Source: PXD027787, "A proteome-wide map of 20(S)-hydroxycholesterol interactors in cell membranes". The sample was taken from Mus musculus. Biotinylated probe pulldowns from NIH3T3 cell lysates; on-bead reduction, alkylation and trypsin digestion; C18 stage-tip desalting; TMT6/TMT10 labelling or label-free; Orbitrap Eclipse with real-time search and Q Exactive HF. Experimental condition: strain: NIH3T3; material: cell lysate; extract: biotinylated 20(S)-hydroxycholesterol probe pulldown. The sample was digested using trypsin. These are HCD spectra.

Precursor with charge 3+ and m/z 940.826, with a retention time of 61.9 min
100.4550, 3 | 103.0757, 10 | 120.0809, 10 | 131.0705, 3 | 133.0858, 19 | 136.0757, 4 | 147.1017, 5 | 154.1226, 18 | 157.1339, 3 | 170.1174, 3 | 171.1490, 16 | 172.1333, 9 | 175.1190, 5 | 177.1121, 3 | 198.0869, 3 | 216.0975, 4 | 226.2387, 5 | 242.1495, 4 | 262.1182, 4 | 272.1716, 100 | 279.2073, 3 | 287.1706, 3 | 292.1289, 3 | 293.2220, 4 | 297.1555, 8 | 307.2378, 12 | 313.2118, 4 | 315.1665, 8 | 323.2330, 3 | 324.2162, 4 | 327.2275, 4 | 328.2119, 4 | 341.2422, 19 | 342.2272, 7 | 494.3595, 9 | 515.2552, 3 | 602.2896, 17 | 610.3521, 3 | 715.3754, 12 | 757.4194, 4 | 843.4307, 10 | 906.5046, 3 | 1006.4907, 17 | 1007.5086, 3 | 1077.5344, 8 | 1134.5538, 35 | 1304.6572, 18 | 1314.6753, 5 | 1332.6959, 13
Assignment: AGSVPSLAAGLFFGGLAGLGAYQLSQDPR
Confidence in the match: fairly high, 90%
Formula: C128H198N34O38
Calculated monoisotopic mass: 2819.4606 Da
Matched intensity: 62%
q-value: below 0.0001
Source protein: Transmembrane protein 14C (Tmem14c, Q9CQN6)
Position in protein: 33-61
Organism: Mus musculus
Precursor neutral mass: 2819.456 Da
Residues the ladder does not order: A1-S3, P5-G15, L16-A17, G18-L19, Q26-D27
Fragment annotation: [(120.0809, "immonium F"), (136.0757, "immonium Y"), (175.1190, "y1"), (198.0869, "b3-H2O"), (216.0975, "b3"), (242.1495, "QL internal"), (262.1182, "FGG internal"), (272.1716, "y2"), (287.1706, "a4"), (292.1289, "YQ internal"), (297.1555, "b4-H2O"), (315.1665, "b4"), (515.2552, "y4"), (602.2896, "y5"), (715.3754, "y6"), (843.4307, "y7"), (906.5046, "b11-H2O"), (1006.4907, "y8"), (1077.5344, "y9"), (1134.5538, "y10"), (1304.6572, "y12"), (1314.6753, "b15-H2O"), (1332.6959, "b15")]